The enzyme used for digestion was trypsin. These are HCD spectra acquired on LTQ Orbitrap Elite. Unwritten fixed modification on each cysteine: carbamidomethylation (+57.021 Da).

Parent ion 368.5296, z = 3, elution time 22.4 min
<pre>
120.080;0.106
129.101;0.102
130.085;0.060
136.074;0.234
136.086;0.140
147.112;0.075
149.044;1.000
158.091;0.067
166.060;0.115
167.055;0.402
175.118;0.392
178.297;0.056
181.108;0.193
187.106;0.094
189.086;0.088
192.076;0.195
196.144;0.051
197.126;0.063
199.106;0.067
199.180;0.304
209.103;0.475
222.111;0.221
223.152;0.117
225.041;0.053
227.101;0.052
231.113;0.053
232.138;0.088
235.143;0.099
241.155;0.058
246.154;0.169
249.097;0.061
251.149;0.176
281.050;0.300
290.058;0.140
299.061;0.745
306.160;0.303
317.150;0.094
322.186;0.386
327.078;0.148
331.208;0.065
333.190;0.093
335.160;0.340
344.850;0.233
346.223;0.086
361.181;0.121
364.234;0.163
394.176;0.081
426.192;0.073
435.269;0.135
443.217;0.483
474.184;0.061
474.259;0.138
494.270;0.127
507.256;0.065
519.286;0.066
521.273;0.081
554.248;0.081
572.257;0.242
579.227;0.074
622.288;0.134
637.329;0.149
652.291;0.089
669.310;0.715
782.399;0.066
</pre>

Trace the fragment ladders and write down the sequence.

Precursor: m/z 368.5296; charge: 3+; neutral mass: 1102.567 Da.

In the y series, reading runs from the C-terminus and begins at water plus a proton (19.018):
y1 175.118: +156.100 = R
y2 306.160: +131.042 = M
y3 443.217: +137.057 = H
y4 572.257: +129.040 = E
y5 669.310: +97.053 = P
y6 782.399: +113.089 = L/I
From the last y ion to the intact peptide (MH+): 321.18 = residues not identified by this step

b series, read from the N-terminus, beginning at a proton (1.007):
b2 209.103: +208.096 = a gap (could be A + H, in either order)
b3 322.186: +113.083 = L/I
b4 435.269: +113.083 = L/I

Partial sequence: <gap 208.096>LLPEHMR. Leu and Ile weigh the same, so both are written L.

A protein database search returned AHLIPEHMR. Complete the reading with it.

- AH: calculated 208.096, observed 208.096
Whole peptide: calculated 1102.571 Da, measured 1102.567.

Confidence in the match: 99%
Assignments:
- 158.091: y1-NH3
- 175.118: y1
- 181.108: a2
- 209.103: b2
- 222.111: y3²⁺
- 306.160: y2
- 322.186: b3
- 335.160: y5²⁺
- 344.850: y8³⁺
- 364.234: internal HLI
- 426.192: y3-NH3
- 435.269: b4
- 443.217: y3
- 554.248: y4-H2O
- 572.257: y4
- 652.291: y5-NH3
- 669.310: y5
- 782.399: y6